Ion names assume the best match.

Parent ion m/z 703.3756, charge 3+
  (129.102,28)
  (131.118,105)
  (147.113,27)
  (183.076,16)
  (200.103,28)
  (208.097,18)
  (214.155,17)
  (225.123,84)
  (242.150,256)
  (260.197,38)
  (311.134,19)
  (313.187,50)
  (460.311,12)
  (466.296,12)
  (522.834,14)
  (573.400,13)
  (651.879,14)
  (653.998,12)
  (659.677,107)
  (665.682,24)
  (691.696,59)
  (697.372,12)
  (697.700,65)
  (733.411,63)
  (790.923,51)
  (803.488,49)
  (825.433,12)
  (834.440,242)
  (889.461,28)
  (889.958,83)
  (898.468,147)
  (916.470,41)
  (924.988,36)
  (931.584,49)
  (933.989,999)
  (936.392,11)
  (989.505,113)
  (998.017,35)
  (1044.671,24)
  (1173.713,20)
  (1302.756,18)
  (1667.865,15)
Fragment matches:
  147.113 y1 +K
  260.197 y2 +L
  460.311 y4 +SI
  573.400 y5 +L
  803.488 y7 +TE
  931.584 y8 +K
  466.296 y8 2+
  1044.671 y9 +I
  522.834 y9 2+
  1173.713 y10 +E
  1302.756 y11 +E
  651.879 y11 2+
  733.411 y12 2+ +Y
  790.923 y13 2+ +D
  1667.865 y14 +S
  834.440 y14 2+
  898.468 y15 2+ +Q
  933.989 y16 2+ +A
  998.017 y17 2+ +Q
  665.682 y17 3+
  242.150 b2 +LQ
  313.187 b3 +A
  129.102 y1-H2O
  825.433 y14-H2O 2+
  889.461 y15-H2O 2+
  889.958 y15-NH3 2+
  924.988 y16-H2O 2+
  989.505 y17-NH3 2+
  225.123 b2-NH3
  214.155 a2
  697.372 prec-H2O 3+
  697.700 prec-NH3 3+
  200.103 internal QA
Potential peptides:
1. LQAQSDYEEIKTELSILK (confident)
Mods: none; Calculated mass: 2107.1049 Da; Precursor mass error: +0.0 ppm; Matched intensity: 87%; Bonds covered: 15 of 17; Observed mass: 2107.105 Da; Stretches of unproven order: T12-E13, S15-I16

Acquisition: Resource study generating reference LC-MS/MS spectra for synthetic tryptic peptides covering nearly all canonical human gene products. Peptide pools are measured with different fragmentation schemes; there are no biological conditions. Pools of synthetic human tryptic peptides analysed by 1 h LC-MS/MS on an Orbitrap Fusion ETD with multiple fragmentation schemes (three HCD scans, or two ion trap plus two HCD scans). The sample: run type: standard. Fragmentation type: HCD. Sample: chemically synthesised peptides.